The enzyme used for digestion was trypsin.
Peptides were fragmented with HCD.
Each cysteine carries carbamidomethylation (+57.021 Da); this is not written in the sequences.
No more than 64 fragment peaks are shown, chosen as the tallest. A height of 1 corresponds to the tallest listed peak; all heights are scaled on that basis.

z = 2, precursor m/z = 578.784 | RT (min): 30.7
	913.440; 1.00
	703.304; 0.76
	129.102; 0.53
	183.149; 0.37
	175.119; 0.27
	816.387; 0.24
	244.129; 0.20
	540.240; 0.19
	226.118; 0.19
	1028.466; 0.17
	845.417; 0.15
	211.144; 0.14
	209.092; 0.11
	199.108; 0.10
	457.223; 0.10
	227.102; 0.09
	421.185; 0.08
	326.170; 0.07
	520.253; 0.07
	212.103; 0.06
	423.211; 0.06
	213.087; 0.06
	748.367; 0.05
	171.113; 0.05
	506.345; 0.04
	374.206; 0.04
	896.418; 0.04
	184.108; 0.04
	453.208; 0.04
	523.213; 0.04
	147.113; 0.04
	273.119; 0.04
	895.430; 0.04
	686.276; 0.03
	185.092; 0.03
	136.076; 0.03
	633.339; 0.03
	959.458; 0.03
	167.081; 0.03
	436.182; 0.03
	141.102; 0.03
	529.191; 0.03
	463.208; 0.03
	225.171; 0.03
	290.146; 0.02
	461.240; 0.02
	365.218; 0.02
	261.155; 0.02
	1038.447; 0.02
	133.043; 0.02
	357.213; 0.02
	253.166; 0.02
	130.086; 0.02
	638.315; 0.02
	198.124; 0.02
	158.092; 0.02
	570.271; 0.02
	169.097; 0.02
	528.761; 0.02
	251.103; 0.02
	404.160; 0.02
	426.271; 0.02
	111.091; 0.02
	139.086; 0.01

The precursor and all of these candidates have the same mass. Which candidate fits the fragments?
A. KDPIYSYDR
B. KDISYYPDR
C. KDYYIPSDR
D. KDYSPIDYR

A, peptide KDPIYSYDR. Matches among the b and y ions: 10 for A, 7 for B, 6 for C and 6 for D.

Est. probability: 99%
Fragment annotation: 136.076 imm. Y | 158.092 y(1)-17 | 175.119 y(1) | 183.149 internal-PI-28 | 185.092 internal-DP-28 | 211.144 internal-PI | 213.087 internal-DP | 226.118 b(2)-18 | 227.102 b(2)-17 | 244.129 b(2) | 251.103 internal-YS | 273.119 y(2)-17 | 290.146 y(2) | 326.170 internal-DPI | 374.206 internal-PIY | 436.182 y(3)-17 | 453.208 y(3) | 457.223 y(7)(2+) | 461.240 internal-PIYS | 523.213 y(4)-17 | 529.191 internal-YSYD | 540.240 y(4) | 570.271 precursor-17(2+) | 686.276 y(5)-17 | 703.304 y(5) | 816.387 y(6) | 895.430 y(7)-18 | 896.418 y(7)-17 | 913.440 y(7) | 1028.466 y(8)